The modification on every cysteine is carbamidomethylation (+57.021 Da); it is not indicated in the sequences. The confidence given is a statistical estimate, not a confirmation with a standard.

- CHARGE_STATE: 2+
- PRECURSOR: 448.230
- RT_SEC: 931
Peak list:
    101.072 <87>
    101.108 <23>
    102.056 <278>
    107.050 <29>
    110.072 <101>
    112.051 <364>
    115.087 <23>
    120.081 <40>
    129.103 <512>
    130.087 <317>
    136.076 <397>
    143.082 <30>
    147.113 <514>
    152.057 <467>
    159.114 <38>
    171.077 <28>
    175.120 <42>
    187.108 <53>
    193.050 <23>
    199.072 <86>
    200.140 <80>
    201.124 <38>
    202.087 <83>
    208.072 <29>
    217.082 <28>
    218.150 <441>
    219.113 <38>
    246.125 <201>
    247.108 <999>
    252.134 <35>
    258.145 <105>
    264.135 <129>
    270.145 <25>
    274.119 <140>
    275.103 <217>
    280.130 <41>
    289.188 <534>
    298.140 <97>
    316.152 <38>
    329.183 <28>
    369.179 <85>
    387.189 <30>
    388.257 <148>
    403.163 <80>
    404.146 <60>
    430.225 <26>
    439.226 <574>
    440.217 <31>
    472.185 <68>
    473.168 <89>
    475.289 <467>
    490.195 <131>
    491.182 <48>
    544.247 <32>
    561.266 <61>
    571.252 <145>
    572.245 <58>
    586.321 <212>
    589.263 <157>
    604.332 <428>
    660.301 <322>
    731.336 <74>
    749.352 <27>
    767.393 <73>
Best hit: QYESVAAK (prob. 99%)
Chemical formula: C39H62N10O14 | Matched intensity: 69% | Cleavages seen: 7 of 7 | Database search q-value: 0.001 | Source protein: Vimentin (VIM, P08670) | Protein positions: 275-282 | Peptide ends: one end was not made by the enzyme | Residues whose order the peaks leave open: none
Assigned peaks:
y1 147.11
y2 218.15
y3 289.19
y4 388.26
y5 475.29
y6 604.33
y7 767.39
b7 749.35
y1-18 129.10
y1-17 130.09
y2-18 200.14
y2-17 201.12
y6-18 586.32
b2-18 274.12
b2-17 275.10
b3-18 403.16
b3-17 404.15
b4-18 490.20
b4-17 491.18
b5-18 589.26
b6-18 660.30
b7-18 731.34
a1 101.07
a2 264.14
p-18(2+) 439.23
AA-28 internal 115.09
AA internal 143.08
SV-28 internal 159.11
SV internal 187.11
ES-18 internal 199.07
ES internal 217.08
SVA internal 258.15
ESV-18 internal 298.14
ESV internal 316.15
SVAA internal 329.18
ESVA internal 387.19
Imm-K 101.11
Imm-E 102.06
Imm-Y 136.08

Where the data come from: Sample from Homo sapiens. Sample details: material: brain tumor tissue; clinical group: meningioma. Proteins were subjected to digestion with trypsin. Instrument = Q Exactive; fragmentation = HCD.